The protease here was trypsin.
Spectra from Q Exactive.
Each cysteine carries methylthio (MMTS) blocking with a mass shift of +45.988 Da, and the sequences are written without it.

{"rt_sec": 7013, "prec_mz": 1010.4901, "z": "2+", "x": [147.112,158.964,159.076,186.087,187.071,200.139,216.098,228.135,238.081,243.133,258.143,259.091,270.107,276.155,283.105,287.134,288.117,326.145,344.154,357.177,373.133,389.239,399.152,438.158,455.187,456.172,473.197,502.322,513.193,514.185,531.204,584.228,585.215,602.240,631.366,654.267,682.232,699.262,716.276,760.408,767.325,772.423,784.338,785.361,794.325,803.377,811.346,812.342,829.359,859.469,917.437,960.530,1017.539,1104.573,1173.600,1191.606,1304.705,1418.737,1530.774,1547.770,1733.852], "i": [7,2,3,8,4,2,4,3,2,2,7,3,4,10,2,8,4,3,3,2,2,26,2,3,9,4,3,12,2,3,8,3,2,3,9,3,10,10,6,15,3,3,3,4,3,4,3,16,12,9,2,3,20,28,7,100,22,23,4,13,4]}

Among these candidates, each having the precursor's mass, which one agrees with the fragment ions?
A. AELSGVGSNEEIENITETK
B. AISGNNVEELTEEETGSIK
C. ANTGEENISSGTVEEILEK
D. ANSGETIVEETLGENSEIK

Answer: C (ANTGEENISSGTVEEILEK).

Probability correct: 0.99
Fragment matches: 147.112 y1, 276.155 y2, 389.239 y3, 502.322 y4, 631.366 y5, 760.408 y6, 859.469 y7, 960.530 y8, 1017.539 y9, 1104.573 y10, 1191.606 y11, 1304.705 y12, 1418.737 y13, 1547.770 y14, 1733.852 y16, 186.087 b2, 287.134 b3, 344.154 b4, 473.197 b5, 602.240 b6, 716.276 b7, 829.359 b8, 258.143 y2-H2O, 1173.600 y11-H2O, 1530.774 y14-NH3, 270.107 b3-NH3, 326.145 b4-H2O, 455.187 b5-H2O, 456.172 b5-NH3, 584.228 b6-H2O, 585.215 b6-NH3, 699.262 b7-NH3, 811.346 b8-H2O, 812.342 b8-NH3, 159.076 internal-TG, 187.071 internal-GE, 200.139 internal-NI-CO, 216.098 internal-NT, 228.135 internal-NI, 243.133 internal-EI, 259.091 internal-EE, 288.117 internal-TGE, 357.177 internal-ENI, 373.133 internal-EEN